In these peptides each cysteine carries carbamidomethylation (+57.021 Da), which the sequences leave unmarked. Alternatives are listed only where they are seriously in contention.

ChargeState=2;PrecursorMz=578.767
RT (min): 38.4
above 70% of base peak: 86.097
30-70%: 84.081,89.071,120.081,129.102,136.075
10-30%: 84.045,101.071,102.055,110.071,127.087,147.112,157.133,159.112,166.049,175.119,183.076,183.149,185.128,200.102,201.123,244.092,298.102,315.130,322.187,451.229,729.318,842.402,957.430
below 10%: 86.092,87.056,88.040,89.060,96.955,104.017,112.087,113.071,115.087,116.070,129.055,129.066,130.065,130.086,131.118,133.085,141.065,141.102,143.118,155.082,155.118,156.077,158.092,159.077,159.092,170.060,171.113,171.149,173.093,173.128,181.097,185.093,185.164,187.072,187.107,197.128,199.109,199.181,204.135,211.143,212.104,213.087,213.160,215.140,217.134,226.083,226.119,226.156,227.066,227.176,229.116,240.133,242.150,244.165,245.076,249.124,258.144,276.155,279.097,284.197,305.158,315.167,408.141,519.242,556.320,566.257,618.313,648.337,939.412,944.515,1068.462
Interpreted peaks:
y1+ +R 175.119
y2+ +F 322.187
y3+ +E 451.229
y4+ +D 566.257
y5+ +Y 729.318
y6+ +I 842.402
y7+ +D 957.430
b2+ +AQ 200.102
b3+ +D 315.130
y1-NH3+ 158.092
y2-NH3+ 305.158
y7-H2O+ 939.412
y8-NH3+ 1068.462
b2-NH3+ 183.076
b3-NH3+ 298.102
internal-DI-CO 201.123
internal-DE-H2O 227.066
internal-DI 229.116
internal-QD 244.092
internal-DE 245.076
internal-YD 279.097
internal-YDE 408.141
imm E-H2O 84.045
imm L/I 86.097
imm D 88.040
imm Q 101.071
imm E 102.055
imm R-NH3 112.087
imm F 120.081
imm Y 136.075
Match: AQDIYDEFR (confident, 99%)
PTMs: none
Elemental formula: C51H73N13O18
Intensity explained: 51%
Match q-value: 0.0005
Neutral mass: 1155.519 Da

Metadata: Digested with trypsin. Fragmentation was carried out by HCD.